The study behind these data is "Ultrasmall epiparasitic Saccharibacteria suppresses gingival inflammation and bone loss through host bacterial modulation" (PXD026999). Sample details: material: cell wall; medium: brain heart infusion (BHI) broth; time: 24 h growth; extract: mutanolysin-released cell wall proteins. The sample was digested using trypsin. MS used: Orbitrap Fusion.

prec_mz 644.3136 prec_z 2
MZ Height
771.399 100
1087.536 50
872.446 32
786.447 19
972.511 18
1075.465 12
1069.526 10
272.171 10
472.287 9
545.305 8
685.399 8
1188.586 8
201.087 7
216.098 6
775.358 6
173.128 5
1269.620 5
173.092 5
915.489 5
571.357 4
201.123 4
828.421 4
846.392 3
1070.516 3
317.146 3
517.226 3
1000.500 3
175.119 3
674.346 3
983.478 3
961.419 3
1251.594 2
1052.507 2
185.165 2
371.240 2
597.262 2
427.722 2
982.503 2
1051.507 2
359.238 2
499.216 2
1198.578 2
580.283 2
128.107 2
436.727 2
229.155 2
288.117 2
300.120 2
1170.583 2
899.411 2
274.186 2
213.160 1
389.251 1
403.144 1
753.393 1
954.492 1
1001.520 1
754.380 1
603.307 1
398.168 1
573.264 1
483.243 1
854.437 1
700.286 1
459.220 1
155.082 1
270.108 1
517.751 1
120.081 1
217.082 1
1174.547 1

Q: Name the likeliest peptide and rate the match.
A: AESQTPEGEALR
Reliability: 99%

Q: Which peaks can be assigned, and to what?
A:
- 175.119: y1
- 359.238: y3
- 545.305: y5
- 674.346: y6
- 771.399: y7
- 872.446: y8
- 436.727: y8++
- 1000.500: y9
- 1087.536: y10
- 201.087: b2
- 288.117: b3
- 517.226: b5
- 753.393: y7-H2O
- 754.380: y7-NH3
- 854.437: y8-H2O
- 427.722: y8-H2O++
- 982.503: y9-H2O
- 983.478: y9-NH3
- 1069.526: y10-H2O
- 1070.516: y10-NH3
- 1198.578: y11-H2O
- 270.108: b3-H2O
- 398.168: b4-H2O
- 499.216: b5-H2O
- 173.092: a2
- 216.098: internal SQ
- 217.082: internal ES
- 317.146: internal SQT

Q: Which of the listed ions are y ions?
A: y1, y3, y5, y6, y7, y8, y9 and y10.

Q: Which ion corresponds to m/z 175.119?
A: Assignment for m/z 175.119: y1, i.e. the last residue (R), charge 1+.